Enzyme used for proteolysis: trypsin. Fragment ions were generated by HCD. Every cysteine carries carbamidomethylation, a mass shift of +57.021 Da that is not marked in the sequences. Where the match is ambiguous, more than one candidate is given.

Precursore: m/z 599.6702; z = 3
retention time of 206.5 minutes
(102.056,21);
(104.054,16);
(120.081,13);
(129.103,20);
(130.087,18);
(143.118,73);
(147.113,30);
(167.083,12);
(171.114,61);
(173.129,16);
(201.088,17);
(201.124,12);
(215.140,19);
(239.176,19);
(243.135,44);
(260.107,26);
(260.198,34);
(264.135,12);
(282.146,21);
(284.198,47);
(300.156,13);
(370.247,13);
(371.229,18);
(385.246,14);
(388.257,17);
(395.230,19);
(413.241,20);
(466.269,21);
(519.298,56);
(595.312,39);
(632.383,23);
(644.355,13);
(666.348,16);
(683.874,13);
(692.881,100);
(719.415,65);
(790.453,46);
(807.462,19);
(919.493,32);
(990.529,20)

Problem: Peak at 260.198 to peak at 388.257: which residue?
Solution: The peaks are 128.059 apart, matching glutamine (Q) with residue mass 128.059.

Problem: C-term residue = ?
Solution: Lysine (K).

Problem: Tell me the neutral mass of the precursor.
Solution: The calculation (m/z − 1.00728) × 3 returns 1795.989 Da.

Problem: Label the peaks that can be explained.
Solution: 692.881: y13²⁺, 143.118: a2, 719.415: y6, 171.114: b2, 519.298: y4, 284.198: b3, 790.453: y7, 243.135: LE internal, 595.312: PPSLAE internal, 260.198: y2, 919.493: y8, 147.113: y1, 260.107: MQ internal, 632.383: y5, 282.146: PPS internal, 466.269: PPSLA internal, 102.056: immonium E, 129.103: y1-H2O, 413.241: b4, 990.529: y9, 215.140: LE-CO internal, 807.462: b8, 395.230: b4-H2O, 371.229: y3-NH3, 130.087: y1-NH3, 388.257: y3, 201.088: AE internal, 104.054: immonium M, 173.129: SL-CO internal, 385.246: a4, 644.355: y12²⁺, 370.247: y3-H2O, 683.874: y13-H2O²⁺, 264.135: PPS-H2O internal, 201.124: SL internal

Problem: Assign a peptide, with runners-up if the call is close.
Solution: GLLEPPSLAEASLMQLK
Posterior probability: 0.99
Runners-up: nothing close

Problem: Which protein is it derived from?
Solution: Hydroxyproline dehydrogenase (PRODH2, Q9UF12), residues 144 to 160.

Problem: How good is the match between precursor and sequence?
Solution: theoretical_mz=599.6657; error=+7.4 ppm.

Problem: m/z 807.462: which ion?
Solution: m/z 807.462 corresponds to b8, i.e. the first 8 residues (GLLEPPSL), charge 1+.